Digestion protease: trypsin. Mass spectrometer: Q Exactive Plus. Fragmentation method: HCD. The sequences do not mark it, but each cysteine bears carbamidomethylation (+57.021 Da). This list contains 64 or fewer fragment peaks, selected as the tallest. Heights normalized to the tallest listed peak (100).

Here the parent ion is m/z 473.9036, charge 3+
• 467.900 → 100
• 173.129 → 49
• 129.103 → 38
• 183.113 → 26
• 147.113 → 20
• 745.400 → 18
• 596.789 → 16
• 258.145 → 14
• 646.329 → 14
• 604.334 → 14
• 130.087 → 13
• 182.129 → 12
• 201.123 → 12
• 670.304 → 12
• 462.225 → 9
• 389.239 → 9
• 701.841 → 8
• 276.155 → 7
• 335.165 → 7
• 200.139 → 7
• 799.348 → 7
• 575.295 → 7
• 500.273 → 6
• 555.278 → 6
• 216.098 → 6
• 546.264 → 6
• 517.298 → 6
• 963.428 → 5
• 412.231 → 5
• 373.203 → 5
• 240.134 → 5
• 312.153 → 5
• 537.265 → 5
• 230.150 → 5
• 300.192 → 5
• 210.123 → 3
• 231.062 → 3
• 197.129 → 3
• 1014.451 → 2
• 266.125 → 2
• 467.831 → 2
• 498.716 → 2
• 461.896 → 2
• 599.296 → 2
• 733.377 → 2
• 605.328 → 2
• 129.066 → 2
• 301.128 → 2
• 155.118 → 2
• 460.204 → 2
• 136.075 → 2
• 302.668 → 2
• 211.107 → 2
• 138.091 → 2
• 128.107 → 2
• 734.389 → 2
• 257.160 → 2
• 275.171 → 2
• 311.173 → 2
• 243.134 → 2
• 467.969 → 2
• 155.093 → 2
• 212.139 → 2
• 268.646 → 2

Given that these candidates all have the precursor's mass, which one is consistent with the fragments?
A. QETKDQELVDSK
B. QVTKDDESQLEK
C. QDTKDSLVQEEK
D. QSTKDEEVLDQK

QVTKDDESQLEK, listed as B.

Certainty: 99%
Ion assignments: 147.113 [y1] | 276.155 [y2] | 389.239 [y3] | 517.298 [y4] | 604.334 [y5] | 302.668 [y5^2] | 733.377 [y6] | 963.428 [y8] | 546.264 [y9^2] | 596.789 [y10^2] | 646.329 [y11^2] | 129.103 [y1-H2O] | 130.087 [y1-NH3] | 258.145 [y2-H2O] | 500.273 [y4-NH3] | 537.265 [y9-H2O^2] | 210.123 [b2-H2O] | 211.107 [b2-NH3] | 311.173 [b3-H2O] | 312.153 [b3-NH3] | 555.278 [b5-NH3] | 670.304 [b6-NH3] | 335.165 [b6-H2O^2] | 799.348 [b7-NH3] | 1014.451 [b9-NH3] | 200.139 [a2] | 467.900 [prec-H2O^3] | 173.129 [int. VT-CO] | 183.113 [int. VT-H2O] | 201.123 [int. VT] | 212.139 [int. TK-H2O] | 216.098 [int. SQ] | 230.150 [int. TK] | 231.062 [int. DD] | 243.134 [int. LE] | 460.204 [int. TKDD]